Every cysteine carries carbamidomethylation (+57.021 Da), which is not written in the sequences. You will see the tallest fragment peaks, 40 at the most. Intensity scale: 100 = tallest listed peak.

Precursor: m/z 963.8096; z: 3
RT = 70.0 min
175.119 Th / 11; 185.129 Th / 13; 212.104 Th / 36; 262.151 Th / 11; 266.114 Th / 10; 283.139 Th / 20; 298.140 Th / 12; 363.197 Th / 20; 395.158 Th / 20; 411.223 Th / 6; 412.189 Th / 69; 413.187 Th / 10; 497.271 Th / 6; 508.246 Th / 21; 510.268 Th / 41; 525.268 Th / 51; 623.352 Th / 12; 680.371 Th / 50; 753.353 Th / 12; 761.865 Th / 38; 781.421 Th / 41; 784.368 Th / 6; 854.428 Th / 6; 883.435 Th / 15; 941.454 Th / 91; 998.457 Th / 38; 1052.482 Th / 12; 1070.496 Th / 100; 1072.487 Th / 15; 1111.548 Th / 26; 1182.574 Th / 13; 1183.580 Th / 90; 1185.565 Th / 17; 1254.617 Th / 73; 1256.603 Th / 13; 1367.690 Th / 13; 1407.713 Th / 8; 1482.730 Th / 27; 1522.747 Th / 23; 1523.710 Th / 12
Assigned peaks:
175.12	y1 +R
262.15	y2 +S
363.20	y3 +T
510.27	y4 +F
623.35	y5 +I
680.37	y6 +G
781.42	y7 +T
941.45	y8 +C
1070.50	y9 +E
1183.58	y10 +L
1254.62	y11 +A
1367.69	y12 +I
1482.73	y13 +D
212.10	b2 +NP
283.14	b3 +A
525.27	b5 +EL
761.87	b13++
1052.48	y9-H2O
266.11	b3-NH3
395.16	b4-NH3
508.25	b5-NH3
753.35	b13-NH3++
497.27	a5
185.13	int(IA)
298.14	int(PAE)
411.22	int(PAEL)
784.37	int(PWKEEN)
Putative IDs:
- NPAELPWKEENVDIALECTGIFTSR (prob. 99%)
Formula: C127H197N33O42S
Error: +1.9 ppm
Intensity explained: 76%
Bonds covered: 16 of 24
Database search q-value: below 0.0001
From protein: Glyceraldehyde-3-phosphate dehydrogenase (gap, Q57BF2)
Stretches of unproven order: N1-P2, E4-L5, P6-V12

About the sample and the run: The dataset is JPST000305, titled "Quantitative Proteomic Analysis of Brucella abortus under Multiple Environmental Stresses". The sample comes from Brucella abortus. Recorded for this sample: strain: 104-M; material: cells. The peptides come from proteins digested with trypsin. The instrument used was Q Exactive.